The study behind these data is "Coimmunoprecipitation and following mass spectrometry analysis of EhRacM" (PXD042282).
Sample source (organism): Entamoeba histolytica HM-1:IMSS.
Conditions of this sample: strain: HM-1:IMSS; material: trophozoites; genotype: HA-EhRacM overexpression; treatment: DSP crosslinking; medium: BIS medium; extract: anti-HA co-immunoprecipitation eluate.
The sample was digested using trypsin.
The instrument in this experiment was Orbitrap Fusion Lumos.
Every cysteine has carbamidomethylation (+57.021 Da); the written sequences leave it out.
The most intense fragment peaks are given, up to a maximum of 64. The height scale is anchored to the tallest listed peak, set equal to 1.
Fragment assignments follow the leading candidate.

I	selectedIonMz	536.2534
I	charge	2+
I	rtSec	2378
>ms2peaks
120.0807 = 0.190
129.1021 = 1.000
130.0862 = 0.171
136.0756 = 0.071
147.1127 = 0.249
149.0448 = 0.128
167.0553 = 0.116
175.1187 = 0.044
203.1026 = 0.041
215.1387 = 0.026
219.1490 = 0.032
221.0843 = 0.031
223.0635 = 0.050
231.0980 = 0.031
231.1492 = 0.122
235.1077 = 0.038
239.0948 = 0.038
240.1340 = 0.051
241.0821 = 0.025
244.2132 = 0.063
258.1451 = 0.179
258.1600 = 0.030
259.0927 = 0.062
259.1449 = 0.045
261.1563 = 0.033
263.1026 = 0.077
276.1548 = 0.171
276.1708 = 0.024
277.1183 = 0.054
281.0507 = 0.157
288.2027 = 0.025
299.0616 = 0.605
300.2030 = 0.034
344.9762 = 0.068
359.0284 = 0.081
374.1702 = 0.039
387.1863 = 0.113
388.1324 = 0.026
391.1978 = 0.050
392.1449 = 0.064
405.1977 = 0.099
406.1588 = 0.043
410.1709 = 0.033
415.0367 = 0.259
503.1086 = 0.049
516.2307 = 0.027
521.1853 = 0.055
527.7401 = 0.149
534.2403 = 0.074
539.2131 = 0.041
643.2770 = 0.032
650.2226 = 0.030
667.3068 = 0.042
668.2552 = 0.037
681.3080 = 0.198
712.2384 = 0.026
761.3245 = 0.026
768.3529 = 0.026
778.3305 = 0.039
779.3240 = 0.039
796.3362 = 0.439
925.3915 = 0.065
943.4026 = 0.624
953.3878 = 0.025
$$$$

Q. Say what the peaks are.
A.
| m/z | ion |
|---|---|
| 147.1127 | y1 +K |
| 276.1548 | y2 +E |
| 405.1977 | y3 +E |
| 534.2403 | y4 +E |
| 681.3080 | y5 +F |
| 943.4026 | y7 +FD |
| 276.1708 | b2 +KF |
| 391.1978 | b3 +D |
| 667.3068 | b5 +FE |
| 925.3915 | b7 +EE |
| 129.1021 | y1-18 |
| 130.0862 | y1-17 |
| 258.1451 | y2-18 |
| 387.1863 | y3-18 |
| 516.2307 | y4-18 |
| 258.1600 | b2-18 |
| 259.1449 | b2-17 |
| 374.1702 | b3-17 |
| 779.3240 | b6-17 |
| 527.7401 | precursor-17(2+) |
| 231.0980 | internal EE-28 |
| 235.1077 | internal FD-28 |
| 241.0821 | internal EE-18 |
| 259.0927 | internal EE |
| 263.1026 | internal FD |
| 277.1183 | internal FE |
| 388.1324 | internal EEE |
| 392.1449 | internal DFE |
| 406.1588 | internal FEE |
| 410.1709 | internal FDF |
| 521.1853 | internal DFEE |
| 539.2131 | internal FDFE |
| 120.0807 | imm. F |

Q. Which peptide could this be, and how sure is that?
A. KFDFEEEK (prob. 99%)